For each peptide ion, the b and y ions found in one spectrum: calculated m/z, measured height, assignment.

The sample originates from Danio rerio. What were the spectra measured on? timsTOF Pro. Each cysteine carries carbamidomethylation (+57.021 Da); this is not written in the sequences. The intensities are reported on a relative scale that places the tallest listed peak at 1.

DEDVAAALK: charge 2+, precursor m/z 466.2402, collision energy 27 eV
245.0768 (0.191) [b2+]
260.1969 (0.510) [y2+]
331.2340 (0.521) [y3+]
360.1038 (0.645) [b3+]
402.2711 (0.737) [y4+]
459.1722 (0.464) [b4+]
473.3082 (1.000) [y5+]
530.2093 (0.046) [b5+]
572.3766 (0.407) [y6+]
601.2464 (0.155) [b6+]
687.4036 (0.778) [y7+]
816.4462 (0.124) [y8+]

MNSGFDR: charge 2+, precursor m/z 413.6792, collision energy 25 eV
246.0907 (0.689) [b2+]
290.1459 (0.162) [y2+]
437.2143 (0.122) [y3+]
494.2358 (0.622) [y4+]
581.2678 (0.757) [y5+]
695.3107 (1.000) [y6+]

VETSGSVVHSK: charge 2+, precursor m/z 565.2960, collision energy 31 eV
229.1183 (0.551) [b2+]
234.1448 (0.510) [y2+]
330.1660 (0.673) [b3+]
371.2037 (0.939) [y3+]
470.2722 (0.918) [y4+]
561.2515 (0.490) [b6+]
569.3406 (0.408) [y5+]
656.3726 (0.490) [y6+]
660.3199 (0.775) [b7+]
713.3940 (0.898) [y7+]
800.4261 (0.816) [y8+]
896.4472 (1.000) [b9+]
901.4738 (0.428) [y9+]
1030.5164 (0.367) [y10+]

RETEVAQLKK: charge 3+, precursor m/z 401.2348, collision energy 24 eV
275.2078 (0.630) [y2+]
387.1987 (0.239) [b3+]
388.2918 (0.891) [y3+]
516.2413 (0.457) [b4+]
516.3504 (0.196) [y4+]
587.3875 (1.000) [y5+]

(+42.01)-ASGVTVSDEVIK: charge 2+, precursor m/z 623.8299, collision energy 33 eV
258.1085 (1.000) [b3+]
260.1969 (0.292) [y2+]
357.1768 (0.950) [b4+]
359.2653 (0.149) [y3+]
458.2245 (0.516) [b5+]
488.3079 (0.584) [y4+]
557.2930 (0.199) [b6+]
603.3348 (0.149) [y5+]
644.3250 (0.143) [b7+]
690.3668 (0.813) [y6+]
759.3519 (0.062) [b8+]
789.4352 (0.267) [y7+]
888.3945 (0.056) [b9+]
890.4829 (0.658) [y8+]
989.5513 (0.075) [y9+]
1046.5729 (0.155) [y10+]
1133.6049 (0.056) [y11+]

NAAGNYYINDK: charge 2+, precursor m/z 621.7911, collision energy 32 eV
257.1244 (0.247) [b3+]
262.1397 (0.380) [y2+]
314.1459 (0.193) [b4+]
376.1827 (0.988) [y3+]
428.1888 (0.199) [b5+]
489.2667 (0.584) [y4+]
591.2521 (0.452) [b6+]
652.3301 (0.608) [y5+]
754.3155 (0.054) [b7+]
815.3934 (0.223) [y6+]
929.4363 (0.054) [y7+]
986.4578 (0.422) [y8+]
1057.4949 (1.000) [y9+]
1128.5320 (0.084) [y10+]

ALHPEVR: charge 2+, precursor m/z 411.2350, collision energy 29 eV
175.1190 (0.005) [y1+]
274.1874 (0.215) [y2+]
322.1874 (0.086) [b3+]
403.2299 (0.057) [y3+]
419.2401 (0.002) [b4+]
500.2827 (1.000) [y4+]
548.2827 (0.014) [b5+]
637.3416 (0.137) [y5+]
647.3511 (0.008) [b6+]
750.4257 (0.007) [y6+]

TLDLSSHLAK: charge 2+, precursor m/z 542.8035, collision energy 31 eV
215.1390 (0.128) [b2+]
218.1499 (0.212) [y2+]
330.1660 (0.302) [b3+]
331.2340 (0.174) [y3+]
443.2500 (0.146) [b4+]
468.2929 (0.333) [y4+]
530.2820 (0.212) [b5+]
555.3250 (0.302) [y5+]
617.3141 (0.031) [b6+]
642.3569 (0.847) [y6+]
754.3730 (0.104) [b7+]
755.4410 (0.569) [y7+]
867.4570 (0.035) [b8+]
870.4680 (1.000) [y8+]
938.4942 (0.073) [b9+]
983.5520 (0.031) [y9+]